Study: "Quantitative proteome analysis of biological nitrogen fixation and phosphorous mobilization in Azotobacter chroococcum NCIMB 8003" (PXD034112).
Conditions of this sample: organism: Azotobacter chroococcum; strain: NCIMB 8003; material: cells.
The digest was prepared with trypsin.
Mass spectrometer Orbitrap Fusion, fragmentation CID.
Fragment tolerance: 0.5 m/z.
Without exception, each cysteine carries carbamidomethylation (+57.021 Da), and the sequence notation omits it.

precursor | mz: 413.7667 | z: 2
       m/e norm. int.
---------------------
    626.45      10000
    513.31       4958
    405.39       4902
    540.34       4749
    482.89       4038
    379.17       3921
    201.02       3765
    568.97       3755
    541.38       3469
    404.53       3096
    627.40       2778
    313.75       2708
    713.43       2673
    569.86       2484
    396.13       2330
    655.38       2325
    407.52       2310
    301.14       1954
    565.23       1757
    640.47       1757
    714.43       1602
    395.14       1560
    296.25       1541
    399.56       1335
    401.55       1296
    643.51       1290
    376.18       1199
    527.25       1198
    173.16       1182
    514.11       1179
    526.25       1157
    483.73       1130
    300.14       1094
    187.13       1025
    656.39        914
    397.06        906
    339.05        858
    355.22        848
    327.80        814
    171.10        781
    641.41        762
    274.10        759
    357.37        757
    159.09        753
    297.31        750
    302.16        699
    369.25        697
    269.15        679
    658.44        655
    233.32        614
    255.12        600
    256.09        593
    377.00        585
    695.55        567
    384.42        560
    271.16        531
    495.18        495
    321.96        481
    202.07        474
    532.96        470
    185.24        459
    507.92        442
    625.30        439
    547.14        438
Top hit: ISLGRLPA - 0.50 or LSLGRIPA - 0.50
These differ only by I and L, which have the same mass.
Explained peaks, taking the likeliest candidate:
ion	m/z
a2	173.16
y2	187.13
b2	201.02
b3-H2O	296.25
y3	300.14
y6 2+	313.75
y7 2+	357.37
parent-H2O 2+	404.53
y5	513.31
b5	527.25
y6	626.45
y6 isotope	627.40
b6	640.47
b6 isotope	641.41
y7-H2O	695.55
y7	713.43
y7 isotope	714.43